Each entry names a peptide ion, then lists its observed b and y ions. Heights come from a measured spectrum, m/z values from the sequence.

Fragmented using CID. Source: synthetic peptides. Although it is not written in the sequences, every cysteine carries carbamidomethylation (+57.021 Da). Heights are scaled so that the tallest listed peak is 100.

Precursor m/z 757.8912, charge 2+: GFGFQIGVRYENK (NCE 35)
261.1557 : 21 (y2)
262.1186 : 7 (b3)
390.1983 : 5 (y3)
404.7192 : 1 (y6++)
409.1870 : 5 (b4)
433.2299 : 2 (y7++)
537.2456 : 7 (b5)
553.2617 : 19 (y4)
563.2957 : 2 (b10++)
627.3355 : 15 (y10++)
627.8170 : 9 (b11++)
650.3297 : 17 (b6)
655.8462 : 59 (y11++)
684.8384 : 10 (b12++)
707.3511 : 3 (b7)
709.3628 : 37 (y5)
729.3804 : 42 (y12++)
806.4196 : 11 (b8)
808.4312 : 10 (y6)
865.4526 : 100 (y7)
962.5207 : 25 (b9)
978.5367 : 54 (y8)
1106.5953 : 25 (y9)
1125.5840 : 10 (b10)
1253.6637 : 2 (y10)
1254.6266 : 51 (b11)
1310.6852 : 4 (y11)
1368.6696 : 15 (b12)

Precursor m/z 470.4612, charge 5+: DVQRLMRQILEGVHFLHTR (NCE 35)
175.1190 : 2 (y1)
176.1080 : 1 (y4+++)
207.1164 : 1 (y3++)
215.1026 : 4 (b2)
225.1309 : 1 (y5+++)
250.1348 : 1 (b4++)
263.6584 : 1 (y4++)
270.8172 : 3 (y6+++)
276.1666 : 4 (y2)
300.5009 : 1 (b7+++)
303.8400 : 1 (y7+++)
322.8471 : 17 (y8+++)
337.1927 : 3 (y5++)
343.1612 : 4 (b3)
343.1870 : 4 (b8+++)
365.8613 : 4 (y9+++)
372.1971 : 6 (b6++)
380.8817 : 3 (b9+++)
405.7221 : 14 (y6++)
413.2256 : 7 (y3)
418.5764 : 5 (b10+++)
441.2507 : 1 (y11+++)
455.2563 : 8 (y7++)
461.5906 : 6 (b11+++)
480.5978 : 1 (b12+++)
483.7670 : 19 (y8++)
483.9369 : 19 (y12+++)
499.2623 : 2 (b4)
513.6205 : 2 (b13+++)
514.2769 : 27 (b8++)
526.3096 : 8 (y4)
548.2883 : 46 (y9++)
559.3069 : 6 (b14+++)
570.8190 : 100 (b9++)
579.6508 : 6 (y14+++)
604.8304 : 4 (y10++)
608.3297 : 2 (b15+++)
612.3464 : 1 (b5)
617.3455 : 3 (y15+++)
627.3610 : 25 (b10++)
646.0244 : 2 (b16+++)
661.3724 : 1 (y11++)
669.3792 : 1 (y16+++)
673.3780 : 6 (y5)
691.7107 : 14 (b17+++)
691.8823 : 14 (b11++)
720.3930 : 7 (b12++)
725.3932 : 1 (b18+++)
725.4017 : 1 (y12++)
743.3868 : 1 (b6)
745.0881 : 1 (y18+++)
769.9272 : 1 (b13++)
803.4523 : 1 (y13++)
810.4370 : 1 (y6)
838.4567 : 1 (b14++)
909.5054 : 1 (y7)
911.9909 : 1 (b15++)
966.5268 : 1 (y8)

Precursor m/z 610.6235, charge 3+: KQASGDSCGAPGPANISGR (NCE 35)
175.1190 : 1 (y1)
208.1186 : 1 (b4++)
232.1404 : 1 (y2)
257.1608 : 1 (b2)
294.1428 : 1 (b6++)
309.1719 : 1 (y6++)
319.1725 : 3 (y3)
328.1979 : 1 (b3)
357.6983 : 6 (y7++)
386.2090 : 1 (y8++)
415.2299 : 1 (b4)
417.6742 : 1 (b8++)
432.2565 : 2 (y4)
434.7354 : 100 (y9++)
446.1849 : 4 (b9++)
470.2540 : 3 (y10++)
481.7035 : 27 (b10++)
498.7647 : 1 (y11++)
530.2299 : 5 (b11++)
546.2994 : 4 (y5)
558.7405 : 11 (b12++)
578.7800 : 3 (y12++)
587.2784 : 3 (b6)
617.3365 : 1 (y6)
622.2960 : 1 (y13++)
642.7855 : 2 (b14++)
674.3104 : 1 (b7)
699.8069 : 2 (b15++)
708.3203 : 1 (y15++)
714.3893 : 11 (y7)
751.8362 : 1 (y16++)
756.3490 : 4 (b16++)
771.4108 : 5 (y8)
787.3548 : 1 (y17++)
799.8650 : 1 (b17++)
828.3757 : 1 (b18++)
834.3411 : 7 (b8)
851.3841 : 1 (y18++)
868.4636 : 53 (y9)
891.3625 : 2 (b9)
939.5007 : 1 (y10)
962.3996 : 44 (b10)
996.5221 : 1 (y11)
1059.4524 : 1 (b11)
1116.4739 : 1 (b12)
1358.6117 : 1 (y14)

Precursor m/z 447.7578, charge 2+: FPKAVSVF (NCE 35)
166.0863 : 44 (y1)
245.1284 : 2 (b2)
265.1547 : 6 (y2)
272.1681 : 1 (b5++)
315.6841 : 1 (b6++)
325.6972 : 1 (y6++)
352.1867 : 1 (y3)
365.2183 : 10 (b7++)
373.2234 : 1 (b3)
374.2236 : 9 (y7++)
444.2605 : 1 (b4)
451.2551 : 1 (y4)
522.2922 : 1 (y5)
543.3289 : 8 (b5)
630.3610 : 15 (b6)
650.3872 : 7 (y6)
729.4294 : 100 (b7)
747.4399 : 4 (y7)

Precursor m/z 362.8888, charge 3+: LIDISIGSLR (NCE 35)
144.6051 : 1 (y2++)
175.1190 : 8 (y1)
188.1212 : 2 (y3++)
216.6319 : 9 (y4++)
227.1754 : 23 (b2)
273.1739 : 26 (y5++)
288.2030 : 8 (y2)
342.2024 : 4 (b3)
373.2320 : 2 (y7++)
375.2350 : 9 (y3)
430.7455 : 13 (y8++)
432.2565 : 100 (y4)
455.2864 : 17 (b4)
487.2875 : 2 (y9++)
542.3184 : 81 (b5)
545.3406 : 10 (y5)
632.3726 : 3 (y6)
655.4025 : 6 (b6)
712.4240 : 1 (b7)

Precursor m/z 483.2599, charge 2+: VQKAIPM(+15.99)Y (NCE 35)
182.0812 : 8 (y1)
214.1368 : 1 (b4++)
228.1343 : 9 (b2)
319.2052 : 1 (b6++)
329.1166 : 3 (y2)
356.2292 : 2 (b3)
392.7229 : 17 (b7++)
426.1693 : 100 (y3)
427.2664 : 23 (b4)
433.7257 : 3 (y7++)
539.2534 : 3 (y4)
540.3504 : 75 (b5)
610.2905 : 2 (y5)
637.4032 : 1 (b6)
738.3855 : 18 (y6)
784.4386 : 5 (b7)
866.4440 : 1 (y7)

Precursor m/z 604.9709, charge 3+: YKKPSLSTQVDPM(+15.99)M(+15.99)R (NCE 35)
175.1190 : 1 (y1)
210.6339 : 1 (b3++)
235.0985 : 1 (y3++)
259.1603 : 1 (b4++)
283.6249 : 10 (y4++)
292.1656 : 10 (b2)
322.1544 : 1 (y2)
341.1384 : 6 (y5++)
359.2183 : 1 (b6++)
390.6726 : 3 (y6++)
402.7343 : 1 (b7++)
420.2605 : 3 (b3)
453.2582 : 4 (b8++)
454.7019 : 3 (y7++)
469.1898 : 3 (y3)
505.2257 : 4 (y8++)
517.2875 : 27 (b9++)
517.3133 : 27 (b4)
566.2425 : 100 (y4)
605.2838 : 1 (y10++)
624.3351 : 50 (b11++)
672.8615 : 2 (b12++)
681.2695 : 45 (y5)
697.3262 : 12 (y12++)
717.4294 : 10 (b6)
746.3792 : 3 (b13++)
761.3736 : 18 (y13++)
780.3379 : 37 (y6)
804.4614 : 6 (b7)
819.8969 : 3 (b14++)
825.4211 : 4 (y14++)
905.5091 : 6 (b8)
908.3964 : 5 (y7)
1009.4442 : 1 (y8)
1033.5676 : 3 (b9)
1096.4762 : 1 (y9)
1132.6361 : 2 (b10)
1209.5602 : 1 (y10)
1247.6631 : 2 (b11)
1296.5923 : 1 (y11)
1393.6450 : 1 (y12)

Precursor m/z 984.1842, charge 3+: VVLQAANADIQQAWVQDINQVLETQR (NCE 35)
303.1775 : 6 (y2)
312.2282 : 2 (b3)
373.2138 : 1 (y6++)
404.2252 : 63 (y3)
437.2431 : 1 (y7++)
440.2867 : 5 (b4)
494.2645 : 2 (y8++)
511.3239 : 7 (b5)
533.2678 : 100 (y4)
582.3610 : 16 (b6)
608.3200 : 1 (y10++)
646.3519 : 78 (y5)
672.3493 : 10 (y11++)
696.4039 : 10 (b7)
721.8835 : 6 (y12++)
745.4203 : 34 (y6)
767.4410 : 23 (b8)
814.9232 : 15 (y13++)
850.4418 : 10 (y14++)
873.4789 : 22 (y7)
882.4680 : 13 (b9)
914.4710 : 8 (y15++)
987.5218 : 3 (y8)
995.5520 : 24 (b10)
1035.0424 : 2 (y17++)
1100.6058 : 18 (y9)
1123.6106 : 22 (b11)
1128.0743 : 5 (y19++)
1185.0958 : 8 (y20++)
1215.6328 : 41 (y10)
1220.6144 : 13 (y21++)
1251.6692 : 25 (b12)
1256.1329 : 6 (y22++)
1320.1622 : 8 (y23++)
1322.7063 : 53 (b13)
1343.6914 : 40 (y11)
1376.7042 : 3 (y24++)
1442.7598 : 14 (y12)
1508.7856 : 32 (b14)
1607.8540 : 22 (b15)
1628.8391 : 5 (y13)
1699.8762 : 2 (y14)
1735.9126 : 7 (b16)
1827.9348 : 1 (y15)
1850.9396 : 1 (b17)
1964.0236 : 6 (b18)

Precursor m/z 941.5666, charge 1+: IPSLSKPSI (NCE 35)
298.1761 : 4 (b3)
316.1867 : 3 (y3)
411.2602 : 7 (b4)
444.2816 : 4 (y4)
498.2922 : 15 (b5)
531.3137 : 3 (y5)
626.3872 : 100 (b6)
644.3978 : 3 (y6)
723.4399 : 3 (b7)
731.4298 : 8 (y7)
810.4720 : 5 (b8)
828.4825 : 7 (y8)

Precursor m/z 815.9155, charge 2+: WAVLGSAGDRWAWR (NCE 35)
258.1237 : 19 (b2)
357.1921 : 21 (b3)
361.1983 : 7 (y2)
432.2354 : 6 (y3)
470.2762 : 5 (b4)
507.2618 : 1 (b10++)
509.2543 : 4 (y8++)
527.2977 : 3 (b5)
552.7703 : 3 (y9++)
581.2811 : 9 (y10++)
600.3015 : 7 (b11++)
614.3297 : 4 (b6)
618.3147 : 50 (y4)
637.8231 : 7 (y11++)
685.3668 : 7 (b7)
687.3573 : 13 (y12++)
722.8759 : 5 (y13++)
728.8597 : 3 (b13++)
742.3882 : 3 (b8)
774.4158 : 100 (y5)
857.4152 : 24 (b9)
889.4427 : 1 (y6)
946.4642 : 2 (y7)
1013.5163 : 14 (b10)
1017.5013 : 2 (y8)
1104.5333 : 2 (y9)
1161.5548 : 3 (y10)
1199.5956 : 5 (b11)
1270.6327 : 13 (b12)
1274.6389 : 2 (y11)
1373.7073 : 1 (y12)
1444.7444 : 1 (y13)
1456.7120 : 28 (b13)

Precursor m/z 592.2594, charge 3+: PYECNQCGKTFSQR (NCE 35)
175.1190 : 1 (y1)
261.1234 : 7 (b2)
269.1426 : 1 (y4++)
303.1775 : 1 (y2)
319.6665 : 1 (y5++)
383.7140 : 1 (y6++)
390.1660 : 8 (b3)
390.2096 : 8 (y3)
412.2247 : 1 (y7++)
492.2400 : 4 (y8++)
537.2780 : 7 (y4)
550.1966 : 2 (b4)
556.2693 : 3 (y9++)
569.2263 : 1 (b9++)
613.2908 : 6 (y10++)
619.7501 : 1 (b10++)
638.3256 : 16 (y5)
664.2396 : 1 (b5)
693.2843 : 33 (b11++)
693.3061 : 33 (y11++)
736.8003 : 1 (b12++)
757.8274 : 100 (y12++)
766.4206 : 2 (y6)
792.2981 : 1 (b6)
800.8296 : 1 (b13++)
823.4421 : 4 (y7)
839.3590 : 63 (y13++)
952.3287 : 1 (b7)
983.4727 : 2 (y8)
1009.3502 : 1 (b8)
1111.5312 : 1 (y9)
1137.4452 : 1 (b9)
1225.5742 : 1 (y10)
1238.4929 : 1 (b10)
1385.5613 : 1 (b11)
1385.6049 : 1 (y11)
1472.5933 : 1 (b12)

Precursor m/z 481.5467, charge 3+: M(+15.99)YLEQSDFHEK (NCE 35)
147.1128 : 4 (y1)
207.1108 : 1 (y3++)
276.1554 : 8 (y2)
280.6450 : 22 (y4++)
311.1060 : 19 (b2)
338.1585 : 9 (y5++)
381.6745 : 27 (y6++)
413.2143 : 9 (y3)
424.1901 : 24 (b3)
445.7038 : 39 (y7++)
510.2251 : 54 (y8++)
553.2327 : 16 (b4)
560.2827 : 17 (y4)
566.7671 : 100 (y9++)
584.2424 : 8 (b9++)
648.2988 : 58 (y10++)
648.7637 : 58 (b10++)
675.3097 : 20 (y5)
681.2913 : 7 (b5)
762.3417 : 22 (y6)
768.3232 : 2 (b6)
883.3502 : 5 (b7)
890.4003 : 3 (y7)
1019.4429 : 1 (y8)
1030.4186 : 1 (b8)